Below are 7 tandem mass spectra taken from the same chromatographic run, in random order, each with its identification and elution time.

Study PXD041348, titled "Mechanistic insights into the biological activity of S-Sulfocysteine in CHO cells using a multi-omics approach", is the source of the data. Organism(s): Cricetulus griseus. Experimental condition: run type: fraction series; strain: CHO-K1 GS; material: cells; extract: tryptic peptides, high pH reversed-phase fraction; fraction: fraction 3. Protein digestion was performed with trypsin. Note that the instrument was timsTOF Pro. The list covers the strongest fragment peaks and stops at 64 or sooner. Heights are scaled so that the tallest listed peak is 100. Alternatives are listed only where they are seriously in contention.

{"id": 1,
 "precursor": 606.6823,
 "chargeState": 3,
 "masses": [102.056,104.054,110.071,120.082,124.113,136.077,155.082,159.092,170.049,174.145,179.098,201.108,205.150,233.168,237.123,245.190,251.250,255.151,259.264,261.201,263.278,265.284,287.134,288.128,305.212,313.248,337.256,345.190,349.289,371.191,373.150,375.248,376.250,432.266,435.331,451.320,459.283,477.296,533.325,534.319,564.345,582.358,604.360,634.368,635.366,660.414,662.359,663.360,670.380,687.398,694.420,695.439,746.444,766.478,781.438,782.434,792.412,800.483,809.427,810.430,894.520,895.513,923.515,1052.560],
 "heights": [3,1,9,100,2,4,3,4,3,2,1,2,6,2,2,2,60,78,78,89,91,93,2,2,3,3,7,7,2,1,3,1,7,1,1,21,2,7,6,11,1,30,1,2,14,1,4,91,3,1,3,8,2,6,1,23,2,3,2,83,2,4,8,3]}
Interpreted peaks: {"451.320": "y1", "582.358": "y2", "695.439": "y3", "766.478": "y4", "895.513": "y5", "376.250": "b1", "477.296": "b2", "534.319": "b3", "663.360": "b4", "810.430": "b5", "923.515": "b6", "1052.560": "b7", "564.345": "y2-H2O", "662.359": "y9-H2O++", "459.283": "b2-H2O", "792.412": "b5-H2O", "635.366": "a4", "782.434": "a5", "102.056": "imm(E)", "104.054": "imm(M)", "120.082": "imm(F)", "305.212": "intact tag"}
Plausible peptides:
  [TMTpro]-ATGEFIEALMK[TMTpro], 0.99
Elution time: 148.6 minutes

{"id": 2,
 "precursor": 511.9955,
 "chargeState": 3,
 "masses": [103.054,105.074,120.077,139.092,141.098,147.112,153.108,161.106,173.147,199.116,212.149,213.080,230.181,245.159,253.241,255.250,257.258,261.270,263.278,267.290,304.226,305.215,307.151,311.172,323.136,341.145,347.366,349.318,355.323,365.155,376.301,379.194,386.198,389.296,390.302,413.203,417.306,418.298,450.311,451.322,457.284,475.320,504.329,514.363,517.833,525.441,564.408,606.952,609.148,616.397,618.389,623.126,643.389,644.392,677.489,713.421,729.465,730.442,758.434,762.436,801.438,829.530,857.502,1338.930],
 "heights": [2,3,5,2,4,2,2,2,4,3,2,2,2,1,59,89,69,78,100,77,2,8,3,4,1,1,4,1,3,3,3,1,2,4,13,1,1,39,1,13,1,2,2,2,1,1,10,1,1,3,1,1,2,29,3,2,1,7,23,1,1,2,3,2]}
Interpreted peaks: {"451.322": "y1", "564.408": "y2", "677.489": "y3", "418.298": "b1", "644.392": "b3", "758.434": "b4", "857.502": "b5", "390.302": "a1", "616.397": "a3", "730.442": "a4", "305.215": "intact tag"}
Plausible peptides:
  [TMTpro]-LPENVLLK[TMTpro], 0.90
Elution time: 124.5 minutes

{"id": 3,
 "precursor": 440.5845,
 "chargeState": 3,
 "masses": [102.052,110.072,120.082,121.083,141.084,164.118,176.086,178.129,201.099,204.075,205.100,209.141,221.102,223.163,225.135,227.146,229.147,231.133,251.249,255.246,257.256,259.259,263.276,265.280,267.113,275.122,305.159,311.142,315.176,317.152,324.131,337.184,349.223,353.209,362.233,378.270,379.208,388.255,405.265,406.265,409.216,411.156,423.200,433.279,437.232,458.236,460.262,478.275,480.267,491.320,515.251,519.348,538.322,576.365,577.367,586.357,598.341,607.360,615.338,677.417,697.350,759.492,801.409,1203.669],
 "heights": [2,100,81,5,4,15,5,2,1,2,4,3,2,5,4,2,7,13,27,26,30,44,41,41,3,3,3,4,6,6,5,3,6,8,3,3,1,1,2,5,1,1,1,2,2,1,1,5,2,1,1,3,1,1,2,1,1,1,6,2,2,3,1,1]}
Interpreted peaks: {"379.208": "y3", "478.275": "y4", "615.338": "y5", "801.409": "y7", "406.265": "b1", "519.348": "b2", "576.365": "b3", "305.159": "y2-NH3", "231.133": "y4-NH3++", "378.270": "a1", "324.131": "GEH internal", "423.200": "GEHV internal", "110.072": "imm(H)", "120.082": "imm(F)"}
Plausible peptides:
  [TMTpro]-TLGEHVGFR, 0.99
Elution time: 67.4 minutes

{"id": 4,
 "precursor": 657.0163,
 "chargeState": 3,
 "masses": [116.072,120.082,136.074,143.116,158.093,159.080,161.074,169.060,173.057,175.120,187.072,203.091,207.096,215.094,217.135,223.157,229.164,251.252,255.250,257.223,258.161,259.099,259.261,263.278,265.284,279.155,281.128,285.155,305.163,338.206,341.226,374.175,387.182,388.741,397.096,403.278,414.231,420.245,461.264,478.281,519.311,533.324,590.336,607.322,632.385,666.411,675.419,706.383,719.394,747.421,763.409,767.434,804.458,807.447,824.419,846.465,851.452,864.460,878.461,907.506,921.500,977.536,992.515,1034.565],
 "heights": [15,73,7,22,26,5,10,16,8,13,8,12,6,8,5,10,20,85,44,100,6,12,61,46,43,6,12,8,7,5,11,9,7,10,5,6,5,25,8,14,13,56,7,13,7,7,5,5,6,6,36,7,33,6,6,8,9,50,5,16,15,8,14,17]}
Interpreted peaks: {"175.120": "y1", "478.281": "y4", "607.322": "y5", "706.383": "y6", "763.409": "y7", "864.460": "y8", "977.536": "y9", "1034.565": "y10", "420.245": "b1", "533.324": "b2", "632.385": "b3", "747.421": "b4", "804.458": "b5", "992.515": "b7", "158.093": "y1-NH3", "305.163": "y2-NH3", "120.082": "imm(F)"}
Plausible peptides:
  [TMTpro]-DIVDGMGITGVEGVFR, 0.99
Elution time: 150.4 minutes

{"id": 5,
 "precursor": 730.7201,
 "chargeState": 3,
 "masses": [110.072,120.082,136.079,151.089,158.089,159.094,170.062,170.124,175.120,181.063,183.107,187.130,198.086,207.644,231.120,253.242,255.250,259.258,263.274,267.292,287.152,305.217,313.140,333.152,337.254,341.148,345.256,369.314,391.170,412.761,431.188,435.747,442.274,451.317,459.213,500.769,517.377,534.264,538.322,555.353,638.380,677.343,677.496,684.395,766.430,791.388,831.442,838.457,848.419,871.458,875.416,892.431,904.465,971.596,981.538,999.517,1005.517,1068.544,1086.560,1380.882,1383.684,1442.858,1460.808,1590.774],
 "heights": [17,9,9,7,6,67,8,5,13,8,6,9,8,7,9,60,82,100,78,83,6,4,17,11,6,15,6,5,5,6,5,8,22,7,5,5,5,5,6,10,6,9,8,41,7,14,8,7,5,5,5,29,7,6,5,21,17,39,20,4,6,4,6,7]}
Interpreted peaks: {"175.120": "y1", "677.343": "y6", "791.388": "y7", "892.431": "y8", "1005.517": "y9", "442.274": "b1", "555.353": "b2", "684.395": "b3", "435.747": "b4++", "999.517": "b5", "1086.560": "b6", "875.416": "y8-NH3", "1068.544": "b6-H2O", "110.072": "imm(H)", "159.094": "imm(W)", "305.217": "intact tag"}
Plausible peptides:
  [TMTpro]-HIEWESVLTNTAGC[Carbamidomethyl]LR, 0.90
Elution time: 127.2 minutes

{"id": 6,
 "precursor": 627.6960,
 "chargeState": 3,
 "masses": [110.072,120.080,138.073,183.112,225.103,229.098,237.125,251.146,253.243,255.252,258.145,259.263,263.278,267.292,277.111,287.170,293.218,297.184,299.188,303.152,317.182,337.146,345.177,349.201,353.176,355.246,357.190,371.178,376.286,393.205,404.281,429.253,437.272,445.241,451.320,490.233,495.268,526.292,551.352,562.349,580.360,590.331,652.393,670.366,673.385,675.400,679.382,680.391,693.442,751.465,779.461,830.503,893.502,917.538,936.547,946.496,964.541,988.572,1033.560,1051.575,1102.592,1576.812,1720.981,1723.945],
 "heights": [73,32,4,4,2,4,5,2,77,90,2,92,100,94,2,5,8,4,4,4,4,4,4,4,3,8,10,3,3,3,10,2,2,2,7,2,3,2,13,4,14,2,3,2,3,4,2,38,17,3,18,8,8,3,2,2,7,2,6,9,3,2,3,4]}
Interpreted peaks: {"451.320": "y1", "580.360": "y2", "693.442": "y3", "830.503": "y4", "917.538": "y5", "988.572": "y6", "404.281": "b1", "551.352": "b2", "680.391": "b3", "779.461": "b4", "893.502": "b5", "964.541": "b6", "1051.575": "b7", "562.349": "y2-H2O", "1033.560": "b7-H2O", "376.286": "a1", "652.393": "a3", "751.465": "a4", "936.547": "a6", "110.072": "imm(H)", "120.080": "imm(F)"}
Plausible peptides:
  [TMTpro]-VFEVNASHLEK[TMTpro], 0.99
Elution time: 97.9 minutes

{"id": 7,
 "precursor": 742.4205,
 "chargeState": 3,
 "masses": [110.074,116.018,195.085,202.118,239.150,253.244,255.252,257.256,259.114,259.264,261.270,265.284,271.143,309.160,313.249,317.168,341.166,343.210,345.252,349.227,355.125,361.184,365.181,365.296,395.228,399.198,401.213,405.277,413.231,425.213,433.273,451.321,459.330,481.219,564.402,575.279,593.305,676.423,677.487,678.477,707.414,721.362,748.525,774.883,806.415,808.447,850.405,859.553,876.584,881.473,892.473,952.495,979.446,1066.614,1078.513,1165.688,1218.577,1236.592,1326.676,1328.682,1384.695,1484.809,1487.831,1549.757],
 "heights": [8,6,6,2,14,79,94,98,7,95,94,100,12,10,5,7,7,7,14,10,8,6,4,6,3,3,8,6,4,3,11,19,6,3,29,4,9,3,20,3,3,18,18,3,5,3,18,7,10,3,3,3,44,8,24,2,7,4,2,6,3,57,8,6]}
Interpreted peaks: {"451.321": "y1", "564.402": "y2", "677.487": "y3", "748.525": "y4", "876.584": "y5", "433.273": "b1", "593.305": "b2", "721.362": "b3", "850.405": "b4", "979.446": "b5", "1078.513": "b6", "1236.592": "b8", "859.553": "y5-NH3", "1218.577": "b8-H2O", "405.277": "a1"}
Plausible peptides:
  [TMTpro]-QC[Carbamidomethyl]QEEVASLQAILK[TMTpro], 0.99
Elution time: 133.2 minutes